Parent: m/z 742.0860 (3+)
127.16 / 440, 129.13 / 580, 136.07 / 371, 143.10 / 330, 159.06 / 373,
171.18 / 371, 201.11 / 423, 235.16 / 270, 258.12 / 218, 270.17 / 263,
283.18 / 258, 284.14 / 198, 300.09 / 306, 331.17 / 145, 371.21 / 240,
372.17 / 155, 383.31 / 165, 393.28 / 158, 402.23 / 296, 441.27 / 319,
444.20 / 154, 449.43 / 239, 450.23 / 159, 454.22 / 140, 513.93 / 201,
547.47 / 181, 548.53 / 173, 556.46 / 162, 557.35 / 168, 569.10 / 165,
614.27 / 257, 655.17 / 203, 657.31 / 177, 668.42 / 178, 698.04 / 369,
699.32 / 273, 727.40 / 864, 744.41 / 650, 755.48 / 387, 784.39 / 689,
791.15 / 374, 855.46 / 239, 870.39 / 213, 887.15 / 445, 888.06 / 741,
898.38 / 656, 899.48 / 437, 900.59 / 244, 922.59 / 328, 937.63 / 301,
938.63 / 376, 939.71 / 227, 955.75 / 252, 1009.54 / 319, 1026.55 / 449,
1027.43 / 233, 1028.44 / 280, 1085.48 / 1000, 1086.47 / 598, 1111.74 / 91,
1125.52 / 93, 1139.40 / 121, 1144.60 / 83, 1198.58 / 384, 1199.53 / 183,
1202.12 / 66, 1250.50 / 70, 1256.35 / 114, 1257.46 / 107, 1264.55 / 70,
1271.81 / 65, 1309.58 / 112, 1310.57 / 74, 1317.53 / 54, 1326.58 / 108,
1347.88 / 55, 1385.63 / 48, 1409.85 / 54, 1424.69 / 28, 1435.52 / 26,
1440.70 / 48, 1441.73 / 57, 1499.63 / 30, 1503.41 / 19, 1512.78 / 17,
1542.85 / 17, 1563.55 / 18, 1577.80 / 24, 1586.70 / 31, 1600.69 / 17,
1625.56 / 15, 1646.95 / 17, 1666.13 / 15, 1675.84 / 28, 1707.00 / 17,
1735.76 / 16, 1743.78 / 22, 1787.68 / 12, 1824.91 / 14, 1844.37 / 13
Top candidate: no peptide assigned
Precursor neutral mass: 2223.236 Da

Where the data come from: Digested with trypsin. Instrument = Orbitrap Fusion; fragmentation = HCD. Low-resolution MS/MS; allow 0.5 m/z on fragment masses.